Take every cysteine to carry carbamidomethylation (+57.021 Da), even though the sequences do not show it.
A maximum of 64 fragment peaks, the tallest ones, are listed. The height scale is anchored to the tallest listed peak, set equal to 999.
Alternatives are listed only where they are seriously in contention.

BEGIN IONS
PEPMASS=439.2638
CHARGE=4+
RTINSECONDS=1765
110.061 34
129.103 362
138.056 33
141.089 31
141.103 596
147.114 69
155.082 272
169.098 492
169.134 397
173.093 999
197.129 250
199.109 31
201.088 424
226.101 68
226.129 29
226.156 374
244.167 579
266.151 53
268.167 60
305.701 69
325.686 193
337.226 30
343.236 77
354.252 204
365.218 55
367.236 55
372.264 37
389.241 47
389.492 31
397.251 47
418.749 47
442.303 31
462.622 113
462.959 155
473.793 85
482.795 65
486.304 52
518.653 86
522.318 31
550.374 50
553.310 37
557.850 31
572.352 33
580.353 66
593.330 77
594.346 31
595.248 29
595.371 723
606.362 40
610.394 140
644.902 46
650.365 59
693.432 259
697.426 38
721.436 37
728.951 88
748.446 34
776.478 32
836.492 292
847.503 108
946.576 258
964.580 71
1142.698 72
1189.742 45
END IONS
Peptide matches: {"AEPAPVPKKPEPAVVPK": 0.99}
Modified residues: none
Theoretical neutral mass: 1753.0138 Da
Share of listed intensity explained: 85%
Backbone bonds with an ion: 12 of 16
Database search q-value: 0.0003
Source protein: Titin (TTN, A0ABM5EUM0)
Position in protein: 12702-12718
Species: Pogona vitticeps
Assignments:
129.103  y1-H2O
141.103  int PA-CO
147.114  y1
169.098  int PA
169.134  int PV-CO
173.093  a2
197.129  int PV
201.088  b2
226.156  y2-H2O
244.167  y2
266.151  int PAP
268.167  int APV
305.701  y6^2+
343.236  y3
354.252  int PKK
365.218  int PAPV
367.236  int PAVV
389.241  y15^4+
389.492  y15^4+ iso1
397.251  y11^3+
418.749  y8^2+
442.303  y4
462.622  y13^3+
462.959  y13^3+ iso1
473.793  y9-H2O^2+
482.795  y9^2+
486.304  y14^3+
518.653  y15^3+
550.374  int PVPKK
593.330  int PEPAVV
595.371  y11^2+
610.394  y6
644.902  y12^2+
693.432  y13^2+
728.951  y14^2+
836.492  y8
946.576  y9-H2O
964.580  y9
1189.742  y11

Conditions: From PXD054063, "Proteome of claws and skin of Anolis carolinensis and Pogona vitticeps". The study's record names Anolis carolinensis and Pogona vitticeps. The sample: material: back skin. Peptides were produced with trypsin as the protease. Precursors were fragmented using HCD; instrument: Orbitrap Exploris 480.